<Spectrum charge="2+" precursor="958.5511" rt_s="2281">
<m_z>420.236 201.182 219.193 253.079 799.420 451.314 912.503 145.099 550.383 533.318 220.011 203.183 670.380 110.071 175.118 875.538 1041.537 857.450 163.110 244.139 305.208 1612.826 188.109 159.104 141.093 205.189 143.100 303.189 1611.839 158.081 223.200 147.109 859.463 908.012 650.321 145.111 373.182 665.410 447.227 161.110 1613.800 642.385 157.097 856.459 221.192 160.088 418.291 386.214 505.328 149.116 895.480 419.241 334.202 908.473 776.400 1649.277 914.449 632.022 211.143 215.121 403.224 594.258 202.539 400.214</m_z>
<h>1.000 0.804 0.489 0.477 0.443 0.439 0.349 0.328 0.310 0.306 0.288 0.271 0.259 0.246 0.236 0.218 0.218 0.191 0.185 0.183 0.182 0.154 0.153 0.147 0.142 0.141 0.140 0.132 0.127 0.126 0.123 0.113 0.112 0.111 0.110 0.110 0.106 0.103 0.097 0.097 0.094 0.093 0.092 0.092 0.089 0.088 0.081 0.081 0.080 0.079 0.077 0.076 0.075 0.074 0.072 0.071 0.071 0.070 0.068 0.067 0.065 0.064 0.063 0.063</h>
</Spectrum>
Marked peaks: 451.314 y1 +K[iTRAQ8plex], 550.383 y2 +V, 665.410 y3 +D, 875.538 y5 +PL, 420.236 b1 +[iTRAQ8plex]-D, 533.318 b2 +I, 670.380 b3 +H, 799.420 b4 +E, 912.503 b5 +I, 1041.537 b6 +E, 505.328 a2, 642.385 a3, 110.071 immonium H, 305.208 whole tag
Candidate sequences:
1) [iTRAQ8plex]-DIHEIEPLDVK[iTRAQ8plex] (confidence 99%)
Mods: an iTRAQ 8-plex tag on the N-terminus and an iTRAQ 8-plex tag on K11
Chemical formula: C72[13C]14H142N20[15N]2O26
Monoisotopic mass: 1915.0876 Da
Precursor error: +0.0 ppm
Share of listed intensity explained: 37%
Bonds covered: 9 of 10
From protein: Putative microtubule-associated protein futsch (C7M84_015400, A0A3R7SM39)
Precursor neutral mass: 1915.088 Da

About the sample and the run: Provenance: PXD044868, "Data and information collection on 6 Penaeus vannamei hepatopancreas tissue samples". Species sampled: Penaeus vannamei. Recorded for this sample: material: hepatopancreas; treatment: white spot syndrome virus infection; time: 12 h post infection. Digested with trypsin. Instrument for these spectra: Q Exactive HF.